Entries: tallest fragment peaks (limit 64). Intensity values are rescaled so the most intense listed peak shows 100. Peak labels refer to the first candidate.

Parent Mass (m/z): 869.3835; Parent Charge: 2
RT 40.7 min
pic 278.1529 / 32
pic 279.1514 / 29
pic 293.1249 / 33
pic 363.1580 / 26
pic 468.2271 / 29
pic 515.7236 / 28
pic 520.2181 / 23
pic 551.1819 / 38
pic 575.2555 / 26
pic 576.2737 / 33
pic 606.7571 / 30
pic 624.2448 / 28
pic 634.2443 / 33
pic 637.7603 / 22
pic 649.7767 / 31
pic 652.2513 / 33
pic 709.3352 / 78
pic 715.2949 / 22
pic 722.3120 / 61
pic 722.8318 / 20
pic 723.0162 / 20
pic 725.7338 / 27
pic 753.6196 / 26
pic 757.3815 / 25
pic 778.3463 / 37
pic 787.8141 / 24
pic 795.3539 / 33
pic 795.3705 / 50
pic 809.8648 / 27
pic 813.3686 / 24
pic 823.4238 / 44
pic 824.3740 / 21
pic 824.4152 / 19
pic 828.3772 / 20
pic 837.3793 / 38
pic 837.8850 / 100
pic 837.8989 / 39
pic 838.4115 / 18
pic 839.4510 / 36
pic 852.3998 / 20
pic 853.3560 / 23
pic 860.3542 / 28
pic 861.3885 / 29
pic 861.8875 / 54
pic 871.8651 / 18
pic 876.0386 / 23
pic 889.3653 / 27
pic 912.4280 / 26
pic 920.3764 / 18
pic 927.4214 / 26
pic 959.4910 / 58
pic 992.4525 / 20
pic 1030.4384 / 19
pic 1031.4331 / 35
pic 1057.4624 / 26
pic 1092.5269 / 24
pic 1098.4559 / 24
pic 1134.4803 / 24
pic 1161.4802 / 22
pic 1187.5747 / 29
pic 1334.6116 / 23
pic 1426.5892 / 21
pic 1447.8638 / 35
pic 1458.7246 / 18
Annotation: 278.1529 y2 | 551.1819 b5 | 637.7603 b11(2+) | 709.3352 y6 | 722.3120 b13-NH3(2+) | 722.8318 y12-H2O(2+) | 787.8141 b14-NH3(2+) | 795.3539 y14-NH3(2+) | 959.4910 y8 | 1187.5747 y10 | 1334.6116 y11
Match: MSGQM(ox)VEHLMNSVMK (35%) or another sequence or form (65%)

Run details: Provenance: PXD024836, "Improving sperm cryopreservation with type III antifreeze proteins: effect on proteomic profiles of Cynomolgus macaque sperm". Experimental condition: organism: Macaca fascicularis; material: sperm. The protease used was trypsin. MS instrument: timsTOF Pro.